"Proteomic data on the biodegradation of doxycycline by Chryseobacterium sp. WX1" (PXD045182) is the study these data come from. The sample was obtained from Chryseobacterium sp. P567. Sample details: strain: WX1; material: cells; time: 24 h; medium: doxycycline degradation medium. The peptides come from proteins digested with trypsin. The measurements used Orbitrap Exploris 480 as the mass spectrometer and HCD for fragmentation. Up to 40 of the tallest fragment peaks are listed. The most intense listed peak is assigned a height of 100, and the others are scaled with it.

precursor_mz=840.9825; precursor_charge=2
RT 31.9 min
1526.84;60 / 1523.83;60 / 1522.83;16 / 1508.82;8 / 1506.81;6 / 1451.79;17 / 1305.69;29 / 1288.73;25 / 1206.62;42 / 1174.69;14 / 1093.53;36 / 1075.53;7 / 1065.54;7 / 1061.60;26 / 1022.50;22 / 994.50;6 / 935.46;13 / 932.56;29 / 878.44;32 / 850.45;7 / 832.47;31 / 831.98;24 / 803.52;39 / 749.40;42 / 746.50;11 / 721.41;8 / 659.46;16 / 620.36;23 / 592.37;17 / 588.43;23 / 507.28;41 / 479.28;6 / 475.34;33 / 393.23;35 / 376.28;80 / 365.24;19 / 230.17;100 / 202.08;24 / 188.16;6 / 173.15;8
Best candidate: (tmt)-YNLEEGSALVK(tmt), probability 0.99
Mods: a TMT 6/10/11-plex tag on the N-terminus and a TMT 6/10/11-plex tag on K11
Elemental formula: C70[13C]8H127N15[15N]2O23
Monoisotopic mass: 1679.9500 Da
Explained intensity: 80%
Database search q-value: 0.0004
Precursor neutral mass: 1679.950 Da
Order not fixed by the main ion series: none
Peaks accounted for:
y1 +K(tmt): 376.28
y2 +V: 475.34
y3 +L: 588.43
y4 +A: 659.46
y5 +S: 746.50
y6 +G: 803.52
y7 +E: 932.56
y8 +E: 1061.60
y9 +L: 1174.69
y10 +N: 1288.73
b1 +(tmt)-Y: 393.23
b2 +N: 507.28
b3 +L: 620.36
b4 +E: 749.40
b5 +E: 878.44
b6 +G: 935.46
b7 +S: 1022.50
b8 +A: 1093.53
b9 +L: 1206.62
b10 +V: 1305.69
b8-H2O: 1075.53
a1: 365.24
a2: 479.28
a3: 592.37
a4: 721.41
a5: 850.45
a7: 994.50
a8: 1065.54
parent-H2O(2+): 831.98
parent-NH3(2+): 832.47
cleaved tag: 230.17